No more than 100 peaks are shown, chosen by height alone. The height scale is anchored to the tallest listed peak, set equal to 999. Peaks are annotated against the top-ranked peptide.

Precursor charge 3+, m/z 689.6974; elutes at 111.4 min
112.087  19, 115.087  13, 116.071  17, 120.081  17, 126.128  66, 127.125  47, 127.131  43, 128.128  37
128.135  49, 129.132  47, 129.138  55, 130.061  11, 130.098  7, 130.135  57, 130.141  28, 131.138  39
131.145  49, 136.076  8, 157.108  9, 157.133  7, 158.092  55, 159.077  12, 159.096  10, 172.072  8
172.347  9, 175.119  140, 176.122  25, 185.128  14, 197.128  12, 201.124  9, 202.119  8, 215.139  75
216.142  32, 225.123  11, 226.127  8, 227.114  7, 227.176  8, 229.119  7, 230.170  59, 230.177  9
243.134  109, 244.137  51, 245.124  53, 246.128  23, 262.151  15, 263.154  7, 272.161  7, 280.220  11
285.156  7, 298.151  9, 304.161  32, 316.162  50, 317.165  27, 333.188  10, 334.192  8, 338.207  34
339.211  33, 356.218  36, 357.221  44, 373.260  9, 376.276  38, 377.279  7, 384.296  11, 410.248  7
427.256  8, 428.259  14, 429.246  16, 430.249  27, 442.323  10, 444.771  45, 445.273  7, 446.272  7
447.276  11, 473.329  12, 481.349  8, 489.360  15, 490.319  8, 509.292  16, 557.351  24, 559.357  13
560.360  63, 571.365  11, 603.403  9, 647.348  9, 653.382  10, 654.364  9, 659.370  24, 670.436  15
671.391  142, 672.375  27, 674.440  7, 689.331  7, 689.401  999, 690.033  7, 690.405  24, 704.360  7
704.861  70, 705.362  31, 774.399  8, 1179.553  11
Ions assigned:
| m/z | ion |
|---|---|
| 175.119 | y1 |
| 304.161 | y2 |
| 659.370 | y5 |
| 774.399 | y6 |
| 1179.553 | y9 |
| 444.771 | b3++ |
| 509.292 | b4++ |
| 647.348 | b6++ |
| 704.861 | b7++ |
| 157.108 | y1-H2O |
| 158.092 | y1-NH3 |
| 338.207 | ILE-H2O internal |
| 356.218 | ILE internal |
| 112.087 | R-NH3 immonium |
| 120.081 | F immonium |
| 230.170 | whole tag |
| 126.128 | reporter ion |
| 127.125 | reporter ion |
| 127.131 | reporter ion |
| 128.128 | reporter ion |
| 128.135 | reporter ion |
| 129.132 | reporter ion |
| 129.138 | reporter ion |
| 130.135 | reporter ion |
| 130.141 | reporter ion |
| 131.138 | reporter ion |
| 131.145 | reporter ion |
| 159.096 | y1-NH3 isotope |
| 176.122 | y1 isotope |
| 445.273 | b3++ isotope |
| 705.362 | b7++ isotope |
Proposed peptides:
1) (+229.16)-K(+229.16)WDEFEDILEER (confidence 99%)
Modified residues: a TMT 6/10/11-plex tag on the N-terminus and a TMT 6/10/11-plex tag on K1 | Precursor mass error: -1.1 ppm | Explained intensity: 33% | Species: Homo sapiens | Observed mass: 2066.070 Da | Order not fixed by the main ion series: K1-D3, F5-E6, I8-E10

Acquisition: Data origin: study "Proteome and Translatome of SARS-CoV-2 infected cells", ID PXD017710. The sample was sourced from Homo sapiens. Experimental condition: run type: fraction series; material: cells; fraction: 3. Peptides were generated by digestion with trypsin. Fragmentation was carried out by HCD, with Q Exactive HF as the instrument.